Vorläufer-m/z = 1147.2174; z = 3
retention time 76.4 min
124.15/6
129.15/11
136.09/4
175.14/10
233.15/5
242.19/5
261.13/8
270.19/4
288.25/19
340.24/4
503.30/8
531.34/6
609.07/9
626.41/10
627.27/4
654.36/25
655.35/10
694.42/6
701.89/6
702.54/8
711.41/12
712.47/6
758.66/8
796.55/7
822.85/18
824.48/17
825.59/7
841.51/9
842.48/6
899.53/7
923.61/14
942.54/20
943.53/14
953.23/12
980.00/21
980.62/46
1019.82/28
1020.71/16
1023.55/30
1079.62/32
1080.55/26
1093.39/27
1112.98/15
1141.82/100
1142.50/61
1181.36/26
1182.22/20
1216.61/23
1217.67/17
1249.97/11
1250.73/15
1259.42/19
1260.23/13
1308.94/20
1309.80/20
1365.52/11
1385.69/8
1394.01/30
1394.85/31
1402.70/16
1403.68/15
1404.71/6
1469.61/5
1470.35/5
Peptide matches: {"YPIEHGIIT(-h2o)NWDDMEKIWHHTFYNELR": "45%", "YPIEHGIITNWDDME(-h2o)KIWHHTFYNELR": "20%", "YPIEHGIITNWD(-h2o)DMEKIWHHTFYNELR": "20%", "something unlisted": "15%"}
Too few site-determining ions to place the modification firmly.
Observed mass: 3438.630 Da
Peak assignments (best match):
124.15/6 "unassigned"
129.15/11 "unassigned"
136.09/4 "unassigned"
175.14/10 "y1"
233.15/5 "a2"
242.19/5 "unassigned"
261.13/8 "b2"
270.19/4 "y2-18"
288.25/19 "y2"
340.24/4 "unassigned"
503.30/8 "b4"
531.34/6 "y4"
609.07/9 "y9^2+"
626.41/10 "unassigned"
627.27/4 "unassigned"
654.36/25 "unassigned"
655.35/10 "unassigned"
694.42/6 "y5"
701.89/6 "y10^2+"
702.54/8 "unassigned"
711.41/12 "b12^2+"
712.47/6 "unassigned"
758.66/8 "y11^2+"
796.55/7 "unassigned"
822.85/18 "unassigned"
824.48/17 "y6-17"
825.59/7 "y6-17 13C"
841.51/9 "y6"
842.48/6 "y6 13C"
899.53/7 "unassigned"
923.61/14 "b8"
942.54/20 "y7"
943.53/14 "y7 13C"
953.23/12 "unassigned"
980.00/21 "y23^3+"
980.62/46 "unassigned"
1019.82/28 "b17^2+"
1020.71/16 "unassigned"
1023.55/30 "unassigned"
1079.62/32 "y8"
1080.55/26 "y8 13C"
1093.39/27 "unassigned"
1112.98/15 "b18^2+"
1141.82/100 "unassigned"
1142.50/61 "unassigned"
1181.36/26 "b19^2+"
1182.22/20 "unassigned"
1216.61/23 "y9"
1217.67/17 "unassigned"
1249.97/11 "b20^2+ or y19-18^2+"
1250.73/15 "unassigned"
1259.42/19 "y19^2+"
1260.23/13 "unassigned"
1308.94/20 "unassigned"
1309.80/20 "unassigned"
1365.52/11 "unassigned"
1385.69/8 "y10-17"
1394.01/30 "unassigned"
1394.85/31 "unassigned"
1402.70/16 "y10"
1403.68/15 "unassigned"
1404.71/6 "unassigned"
1469.61/5 "unassigned"
1470.35/5 "unassigned"

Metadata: The origin of the sample is Mus musculus. Conditions of this sample: strain: TX1072 female embryonic stem cell line or derived clone; material: embryonic stem cell nuclear extract; extract: anti-FLAG immunoprecipitation, on-bead digest. The protease used was trypsin. Spectra were acquired by HCD fragmentation; the instrument was Orbitrap Fusion. Fragment m/z values are accurate only to about 0.5.